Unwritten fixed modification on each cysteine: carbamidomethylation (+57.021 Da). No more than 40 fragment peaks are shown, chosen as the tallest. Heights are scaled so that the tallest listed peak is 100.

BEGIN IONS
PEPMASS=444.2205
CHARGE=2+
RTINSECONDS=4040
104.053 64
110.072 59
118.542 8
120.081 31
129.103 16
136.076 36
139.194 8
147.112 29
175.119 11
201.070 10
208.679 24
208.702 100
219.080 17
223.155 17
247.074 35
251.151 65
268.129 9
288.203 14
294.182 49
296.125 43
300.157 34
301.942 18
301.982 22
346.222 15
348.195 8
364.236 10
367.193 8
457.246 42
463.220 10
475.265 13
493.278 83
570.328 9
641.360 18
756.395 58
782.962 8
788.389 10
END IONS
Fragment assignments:
147.11,y1
294.18,y2
457.25,y3
570.33,y4
641.36,y5
756.40,y6
247.07,b2
129.10,y1-H2O
219.08,a2
300.16,internal DAI
463.22,internal DAIY
104.05,immonium M
120.08,immonium F
136.08,immonium Y
Assignment: MDAIYFK
P(correct): 0.99
Mods: none
Chemical formula: C42H62N8O11S
Theoretical neutral mass: 886.4259 Da
Measured neutral mass: 886.426 Da

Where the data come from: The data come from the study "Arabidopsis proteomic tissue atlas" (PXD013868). Material from Arabidopsis thaliana was analysed. Recorded for this sample: strain: Columbia-0; genotype: wild type. Protein cleavage by trypsin. Instrument used: Q Exactive HF. Fragmentation used: HCD.